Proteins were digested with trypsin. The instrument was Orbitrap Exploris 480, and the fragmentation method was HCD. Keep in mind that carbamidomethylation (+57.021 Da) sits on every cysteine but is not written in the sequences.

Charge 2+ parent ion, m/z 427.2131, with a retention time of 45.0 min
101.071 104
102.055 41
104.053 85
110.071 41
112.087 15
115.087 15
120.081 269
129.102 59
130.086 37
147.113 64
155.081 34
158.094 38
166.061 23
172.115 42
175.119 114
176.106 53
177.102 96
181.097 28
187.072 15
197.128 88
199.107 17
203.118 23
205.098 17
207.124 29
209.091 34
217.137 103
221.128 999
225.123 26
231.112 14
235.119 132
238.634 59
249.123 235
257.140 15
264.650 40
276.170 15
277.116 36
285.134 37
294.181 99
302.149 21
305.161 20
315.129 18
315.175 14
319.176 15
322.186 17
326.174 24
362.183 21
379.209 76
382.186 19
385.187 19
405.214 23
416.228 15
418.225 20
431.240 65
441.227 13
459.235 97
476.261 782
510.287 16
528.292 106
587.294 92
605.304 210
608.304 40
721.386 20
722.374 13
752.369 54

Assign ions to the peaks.
175.12 y1
322.19 y2
379.21 y3
476.26 y4
238.63 y4^2+
605.30 y5
752.37 y6
249.12 b2
158.09 y1-17
305.16 y2-17
362.18 y3-17
459.24 y4-17
587.29 y5-18
231.11 b2-18
221.13 a2
155.08 int PG
177.10 int GF-28
205.10 int GF
277.12 int FE
302.15 int PGF
102.06 Imm-E
112.09 Imm-R-17
120.08 Imm-F

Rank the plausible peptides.
TFEPGFR
Chance of being right: 99%